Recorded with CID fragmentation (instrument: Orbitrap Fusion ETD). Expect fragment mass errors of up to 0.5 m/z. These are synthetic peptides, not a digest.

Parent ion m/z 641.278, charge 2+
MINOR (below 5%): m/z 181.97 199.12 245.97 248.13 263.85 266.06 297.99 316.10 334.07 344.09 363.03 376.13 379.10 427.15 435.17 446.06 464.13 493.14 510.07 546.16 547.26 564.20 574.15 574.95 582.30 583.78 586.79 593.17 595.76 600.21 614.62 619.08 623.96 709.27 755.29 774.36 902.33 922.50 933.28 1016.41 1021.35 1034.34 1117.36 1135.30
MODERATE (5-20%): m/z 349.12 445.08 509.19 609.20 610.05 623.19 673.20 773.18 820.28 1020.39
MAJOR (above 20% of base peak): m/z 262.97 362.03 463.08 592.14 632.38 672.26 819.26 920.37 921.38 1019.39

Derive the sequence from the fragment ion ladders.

Charge 2+ and m/z 641.278 put the neutral mass of the precursor at 1280.541 Da.

y series, C-terminal residue first, counted from water plus a proton (19.018):
y2 248.13: +229.11 = a gap that may be D + N, or K/Q + T (this step gives no order)
y3 349.12: +100.99 = T
y4 509.19: +160.07 = C(+57.02)
y5 672.26: +163.07 = Y
y6 819.26: +147.00 = F
y7 920.37: +101.11 = T
y8 1019.39: +99.02 = V
Taking the last y ion from MH+ leaves 262.16 = a gap that may be D + F, or D + M(+15.99), or M + M, or V + Y (this step gives no order)

b-ion series, N-terminus onward, starting at 1.007 (a proton):
b2 262.97: +261.96 = a gap that may be D + F, or D + M(+15.99), or M + M, or V + Y (this step gives no order)
b3 362.03: +99.06 = V
b4 463.08: +101.05 = T
b5 610.05: +146.97 = F
b6 773.18: +163.13 = Y
b7 933.28: +160.10 = C(+57.02)
b8 1034.34: +101.06 = T
b9 1135.30: +100.96 = T
From the final b ion to the whole peptide (MH+ minus water): 128.24 = K/Q

That gives [gap 261.96]VTFYC(+57.02)TT(K/Q); these steps do not settle the rest.

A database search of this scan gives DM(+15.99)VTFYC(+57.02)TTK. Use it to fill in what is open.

- DM(+15.99): calculated 262.062, observed 261.96
Total: 1280.542 Da calculated, 1280.541 Da from the precursor.

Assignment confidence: confident, 99%
Ions assigned:
245.97  b2-17
248.13  y2
262.97  b2
334.07  a3
344.09  b3-18
349.12  y3
362.03  b3
363.03  b3 iso1
445.08  b4-18
446.06  b4-18 iso1
463.08  b4
464.13  b4 iso1
509.19  y4
510.07  y4 iso1
583.78  y9^2+
592.14  b5-18
610.05  b5
632.38  p-18^2+
672.26  y5
673.20  y5 iso1
755.29  b6-18
773.18  b6
774.36  b6 iso1
819.26  y6
820.28  y6 iso1
920.37  y7
921.38  y7 iso1
933.28  b7
1019.39  y8
1020.39  y8 iso1
1034.34  b8
1117.36  b9-18
1135.30  b9